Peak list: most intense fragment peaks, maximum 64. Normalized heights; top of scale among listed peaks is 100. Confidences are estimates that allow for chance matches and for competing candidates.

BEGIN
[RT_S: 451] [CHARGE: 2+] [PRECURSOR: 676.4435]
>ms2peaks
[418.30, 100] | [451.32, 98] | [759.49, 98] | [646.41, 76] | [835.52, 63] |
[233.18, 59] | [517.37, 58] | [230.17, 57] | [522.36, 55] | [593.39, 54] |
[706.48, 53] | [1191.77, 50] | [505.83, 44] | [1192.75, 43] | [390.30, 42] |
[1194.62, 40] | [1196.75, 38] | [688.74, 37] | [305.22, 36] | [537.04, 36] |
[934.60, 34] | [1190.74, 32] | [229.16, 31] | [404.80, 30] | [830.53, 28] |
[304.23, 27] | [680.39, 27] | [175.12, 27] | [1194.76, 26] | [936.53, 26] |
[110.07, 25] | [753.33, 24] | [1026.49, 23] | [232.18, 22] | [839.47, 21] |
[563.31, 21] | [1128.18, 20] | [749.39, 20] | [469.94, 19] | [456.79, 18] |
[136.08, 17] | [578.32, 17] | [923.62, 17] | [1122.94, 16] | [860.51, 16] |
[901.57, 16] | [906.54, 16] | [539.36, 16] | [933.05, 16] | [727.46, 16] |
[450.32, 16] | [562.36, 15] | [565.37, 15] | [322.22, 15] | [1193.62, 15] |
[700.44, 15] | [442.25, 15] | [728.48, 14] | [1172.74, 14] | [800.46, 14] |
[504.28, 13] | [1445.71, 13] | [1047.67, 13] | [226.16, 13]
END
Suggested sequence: [TMTpro]-LVEIAAK[TMTpro] (confident)
Modifications: a TMTpro tag on the N-terminus and a TMTpro tag on K7
Calculated mass: 1350.8732 Da
Explained intensity: 37%
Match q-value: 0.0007
Source protein: Peroxisomal acyl-coenzyme A oxidase 1 (ACOX1, Q15067)
Order not fixed by the main ion series: none
Annotation: y1 +K[TMTpro] at 451.32; y2 +A at 522.36; y3 +A at 593.39; y4 +I at 706.48; y5 +E at 835.52; b1 +[TMTpro]-L at 418.30; b2 +V at 517.37; b3 +E at 646.41; b4 +I at 759.49; b5 +A at 830.53; b6 +A at 901.57; a1 at 390.30

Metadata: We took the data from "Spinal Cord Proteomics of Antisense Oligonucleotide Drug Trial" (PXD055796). The material is from Homo sapiens. Sample conditions: run type: fraction series; material: spinal cord tissue; extract: high-pH reversed-phase peptide fraction; fraction: 23. enzyme=trypsin. Fragmentation: HCD; instrument: Orbitrap Astral.